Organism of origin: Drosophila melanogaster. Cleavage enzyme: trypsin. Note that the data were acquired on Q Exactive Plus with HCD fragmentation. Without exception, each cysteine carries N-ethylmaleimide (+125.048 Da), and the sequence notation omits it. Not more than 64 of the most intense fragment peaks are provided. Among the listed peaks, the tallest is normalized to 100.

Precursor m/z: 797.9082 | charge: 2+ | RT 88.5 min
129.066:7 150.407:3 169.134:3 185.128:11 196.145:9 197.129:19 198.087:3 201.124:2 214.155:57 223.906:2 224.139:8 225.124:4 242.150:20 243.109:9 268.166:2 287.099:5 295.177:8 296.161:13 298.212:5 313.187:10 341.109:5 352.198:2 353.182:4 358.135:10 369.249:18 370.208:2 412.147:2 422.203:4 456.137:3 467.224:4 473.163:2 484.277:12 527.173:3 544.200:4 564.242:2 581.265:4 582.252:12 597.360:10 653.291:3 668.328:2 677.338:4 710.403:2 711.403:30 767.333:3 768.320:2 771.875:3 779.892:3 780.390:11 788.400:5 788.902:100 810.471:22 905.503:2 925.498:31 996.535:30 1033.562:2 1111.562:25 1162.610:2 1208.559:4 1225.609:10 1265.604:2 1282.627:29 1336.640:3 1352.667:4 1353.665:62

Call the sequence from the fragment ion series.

Precursor record: m/z 797.9082 | charge 2+ | neutral mass 1593.802 Da.

Starting from water plus a proton (19.018), the y series reads from the C-terminus:
y1 185.128: +166.110 = R(+10.01)
y2 298.212: +113.084 = L/I
y3 369.249: +71.037 = A
y4 484.277: +115.028 = D
y5 597.360: +113.083 = L/I
y6 711.403: +114.043 = N
y7 810.471: +99.068 = V
y8 925.498: +115.027 = D
y9 996.535: +71.037 = A
y10 1111.562: +115.027 = D
y11 1225.609: +114.047 = N
y12 1282.627: +57.018 = G
y13 1353.665: +71.038 = A
End of the y ladder to MH+: 241.14 = maybe L/I + Q; order not shown

b series, N-terminal residue first, counted from a proton (1.007):
b2 242.150: +241.143 = maybe L/I + Q; order not shown
b3 313.187: +71.037 = A
b4 370.208: +57.021 = G

Combined: <gap 241.143>AGNDADVNLDALR[Label:13C(6)15N(4)]. These steps give only the mass of each gap. Each L may be isoleucine.

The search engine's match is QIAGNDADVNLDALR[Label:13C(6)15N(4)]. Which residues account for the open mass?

241.143 = QI (calculated 241.143)
Its calculated mass is 1593.799 Da, and the precursor gives 1593.802.

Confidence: 99%
Peak labels:
AG internal: 129.066
y(1): 185.128
a(2): 214.155
b(2)-H2O: 224.139
b(2)-NH3: 225.124
b(2): 242.150
AGN internal: 243.109
GND internal: 287.099
b(3)-H2O: 295.177
b(3)-NH3: 296.161
y(2): 298.212
b(3): 313.187
b(4)-H2O: 352.198
b(4)-NH3: 353.182
AGND internal: 358.135
y(3): 369.249
b(4): 370.208
b(5)-NH3: 467.224
y(4): 484.277
b(6)-H2O: 581.265
b(6)-NH3: 582.252
y(5): 597.360
b(7)-NH3: 653.291
y(13)-H2O 2+: 668.328
y(13) 2+: 677.338
y(6): 711.403
b(8)-H2O: 767.333
b(8)-NH3: 768.320
prec-H2O 2+: 788.902
y(7): 810.471
y(8): 925.498
y(9): 996.535
y(10): 1111.562
b(12)-H2O: 1208.559
y(11): 1225.609
y(12)-NH3: 1265.604
y(12): 1282.627
y(13)-NH3: 1336.640
y(13): 1353.665